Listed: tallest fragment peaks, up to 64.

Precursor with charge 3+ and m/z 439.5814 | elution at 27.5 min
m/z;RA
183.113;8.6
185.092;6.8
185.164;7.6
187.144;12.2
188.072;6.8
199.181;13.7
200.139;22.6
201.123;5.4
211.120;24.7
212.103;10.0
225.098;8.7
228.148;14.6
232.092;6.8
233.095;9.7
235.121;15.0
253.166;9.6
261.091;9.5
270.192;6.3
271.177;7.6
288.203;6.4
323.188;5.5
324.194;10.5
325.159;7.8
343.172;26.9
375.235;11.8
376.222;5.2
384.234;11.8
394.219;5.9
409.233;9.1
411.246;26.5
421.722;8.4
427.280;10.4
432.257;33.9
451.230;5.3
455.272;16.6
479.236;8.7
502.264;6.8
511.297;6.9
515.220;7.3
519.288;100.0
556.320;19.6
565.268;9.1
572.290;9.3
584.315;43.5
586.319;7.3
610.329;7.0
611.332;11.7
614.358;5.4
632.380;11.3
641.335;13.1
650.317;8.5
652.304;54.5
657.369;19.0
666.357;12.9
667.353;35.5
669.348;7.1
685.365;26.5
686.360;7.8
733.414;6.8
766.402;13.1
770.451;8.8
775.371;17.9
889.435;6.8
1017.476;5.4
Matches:
* LRNAETLSGSLR | 99%
Molecular formula: C54H97N19O19; Calculated monoisotopic mass: 1315.7208 Da; Precursor error: +1.2 ppm; Explained intensity: 42%; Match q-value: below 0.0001; Taxon: Leishmania mexicana; Observed mass: 1315.722 Da; Residues the ladder does not order: L1-R2, L11-R12
Fragment assignments:
519.288	y5
584.315	b5
667.353	b6-18
432.257	y4
685.365	b6
556.320	a5
657.369	a6
455.272	b4
375.235	y3
384.234	b3
427.280	a4
253.166	b2-17
271.177	y2-17
232.092	int(SGS)
502.264	y5-17
733.414	y7
288.203	y2
270.192	b2
614.358	y6-18

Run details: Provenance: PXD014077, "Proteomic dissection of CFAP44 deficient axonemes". The sample is from Leishmania mexicana MHOM/GT/2001/U1103. Experimental condition: strain: MHOM/GT/2001/U1103 Cas9 T7; material: flagellar skeletons (axonemes) of promastigotes; genotype: parental (Cas9 T7); extract: detergent- and salt-insoluble flagellar skeleton fraction. The enzyme used for digestion was trypsin. Note that the data were acquired on Q Exactive with HCD fragmentation.